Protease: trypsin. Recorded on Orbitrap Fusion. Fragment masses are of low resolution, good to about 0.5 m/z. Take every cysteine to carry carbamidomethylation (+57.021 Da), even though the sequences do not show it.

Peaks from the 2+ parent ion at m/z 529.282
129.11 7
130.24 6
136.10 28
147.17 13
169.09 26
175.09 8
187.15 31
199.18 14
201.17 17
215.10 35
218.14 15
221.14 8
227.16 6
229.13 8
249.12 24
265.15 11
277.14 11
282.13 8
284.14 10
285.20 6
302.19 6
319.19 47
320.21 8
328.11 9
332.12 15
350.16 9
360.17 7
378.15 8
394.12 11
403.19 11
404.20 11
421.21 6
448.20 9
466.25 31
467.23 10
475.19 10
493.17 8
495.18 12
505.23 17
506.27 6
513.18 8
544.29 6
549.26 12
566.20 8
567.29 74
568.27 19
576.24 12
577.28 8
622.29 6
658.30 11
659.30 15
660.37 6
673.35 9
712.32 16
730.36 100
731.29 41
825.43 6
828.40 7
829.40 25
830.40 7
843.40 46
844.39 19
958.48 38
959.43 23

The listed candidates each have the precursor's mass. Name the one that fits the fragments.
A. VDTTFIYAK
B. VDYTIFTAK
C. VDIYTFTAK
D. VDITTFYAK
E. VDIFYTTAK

C

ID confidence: 99%
Explained peaks:
730.36	y6+
567.29	y5+
319.19	y3+
843.40	y7+
731.29	y6+ iso1
958.48	y8+
215.10	b2+
187.15	a2+
466.25	y4+
136.10	imm. Y
959.43	y8+ iso1
844.39	y7+ iso1
568.27	y5+ iso1
201.17	y2-NH3+
712.32	y6-H2O+
218.14	y2+
147.17	y1+
549.26	y5-H2O+
284.14	y5++
467.23	y4+ iso1
328.11	b3+
448.20	y4-H2O+
129.11	y1-H2O+
302.19	y3-NH3+
825.43	y7-H2O+